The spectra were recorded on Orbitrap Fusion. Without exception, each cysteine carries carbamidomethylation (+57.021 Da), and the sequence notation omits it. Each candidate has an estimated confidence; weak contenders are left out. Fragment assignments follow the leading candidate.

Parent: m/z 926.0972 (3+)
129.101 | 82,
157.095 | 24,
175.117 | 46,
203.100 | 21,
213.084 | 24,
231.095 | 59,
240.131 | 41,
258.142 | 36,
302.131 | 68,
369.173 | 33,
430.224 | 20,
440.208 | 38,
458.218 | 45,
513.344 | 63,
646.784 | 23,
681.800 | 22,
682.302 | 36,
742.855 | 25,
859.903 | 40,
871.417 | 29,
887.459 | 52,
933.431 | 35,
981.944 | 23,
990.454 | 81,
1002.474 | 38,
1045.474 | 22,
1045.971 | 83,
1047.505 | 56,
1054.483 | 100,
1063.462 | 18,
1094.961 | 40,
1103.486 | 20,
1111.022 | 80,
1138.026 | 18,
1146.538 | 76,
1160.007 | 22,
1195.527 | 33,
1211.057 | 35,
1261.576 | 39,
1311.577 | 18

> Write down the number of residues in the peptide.
23 residues long.

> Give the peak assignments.
175.117 -> y1 +R, 513.344 -> y4 +PLK, 887.459 -> y7 +MNE, 1002.474 -> y8 +D, 1103.486 -> y17(2+), 1160.007 -> y18(2+) +I, 1195.527 -> y19(2+) +A, 157.095 -> b2 +GV, 258.142 -> b3 +T, 458.218 -> b5 +EA, 1047.505 -> b10, 742.855 -> y12-98(2+), 859.903 -> y14-98(2+), 933.431 -> y15-98(2+), 990.454 -> y16-98(2+), 1054.483 -> y17-98(2+), 1094.961 -> y17-17(2+), 1111.022 -> y18-98(2+), 1146.538 -> y19-98(2+), 1211.057 -> y20-98(2+), 1261.576 -> y21-98(2+), 240.131 -> b3-18, 369.173 -> b4-18, 440.208 -> b5-18, 129.101 -> a2, 430.224 -> a5, 203.100 -> int TE-28, 213.084 -> int TE-18, 231.095 -> int TE, 302.131 -> int TEA

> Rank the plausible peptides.
GVTEAIQNFSFRS(+79.97)QEDMNEPLKR (confidence 0.85); or GVTEAIQNFS(+79.97)FRSQEDMNEPLKR (confidence 0.10)

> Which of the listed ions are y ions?
y1, y4, y7, y8, y17, y18 and y19.

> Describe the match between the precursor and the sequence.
+0.4 ppm, based on a calculated m/z of 926.0969.

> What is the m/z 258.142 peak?
That's b3 at m/z 258.142, in other words the first 3 residues (GVT), charge 1+.

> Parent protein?
CLIP-associating protein 2 (CLASP2, O75122), residues 943 to 965.